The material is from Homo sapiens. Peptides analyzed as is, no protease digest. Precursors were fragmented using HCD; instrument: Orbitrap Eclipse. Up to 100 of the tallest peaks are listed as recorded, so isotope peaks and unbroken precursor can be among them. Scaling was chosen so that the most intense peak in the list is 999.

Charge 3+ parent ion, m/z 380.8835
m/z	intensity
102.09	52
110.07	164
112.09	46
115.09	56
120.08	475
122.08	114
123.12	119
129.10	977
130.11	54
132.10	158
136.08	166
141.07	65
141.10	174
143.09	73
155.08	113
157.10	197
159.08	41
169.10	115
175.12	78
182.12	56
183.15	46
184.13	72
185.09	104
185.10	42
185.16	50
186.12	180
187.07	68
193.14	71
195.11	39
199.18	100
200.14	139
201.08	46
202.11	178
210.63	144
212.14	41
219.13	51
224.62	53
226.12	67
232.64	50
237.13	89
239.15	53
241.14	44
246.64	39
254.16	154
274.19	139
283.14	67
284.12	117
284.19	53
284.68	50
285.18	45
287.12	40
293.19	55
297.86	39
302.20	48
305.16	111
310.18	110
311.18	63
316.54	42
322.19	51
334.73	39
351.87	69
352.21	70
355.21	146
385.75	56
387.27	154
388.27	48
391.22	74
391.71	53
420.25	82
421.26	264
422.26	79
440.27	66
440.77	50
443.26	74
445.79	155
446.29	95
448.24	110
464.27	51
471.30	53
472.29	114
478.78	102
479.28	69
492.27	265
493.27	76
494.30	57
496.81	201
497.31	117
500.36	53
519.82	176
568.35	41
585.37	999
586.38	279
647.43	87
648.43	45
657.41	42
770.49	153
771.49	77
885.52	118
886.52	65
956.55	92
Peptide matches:
  SPADGKPRLSL (0.99)
Formula: C49H85N15O16; Calculated monoisotopic mass: 1139.6299 Da; Precursor error: -1.1 ppm; Intensity explained: 27%; Cleavages seen: 7 of 10; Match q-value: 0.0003; Protein: Ankyrin-3 (ANK3, Q12955); Protein positions: 4333-4343; Neutral mass: 1139.629 Da
Fragment ions: y5 585.37; y5 M+1 586.38; a2 157.10; y1 132.10; y7 770.49; y8 885.52; int(PAD) 284.12; b2 185.09; y9(2+) 478.78; y9 956.55; y7 M+1 771.49; y8(2+) 443.26; y10(3+) M+1 352.21; y9(2+) M+1 479.28; y10(3+) 351.87; y8 M+1 886.52; y7(2+) 385.75; y5(2+) 293.19; y5-18(2+) 284.19; y2 219.13; imm. R-17 112.09; y5-17 568.35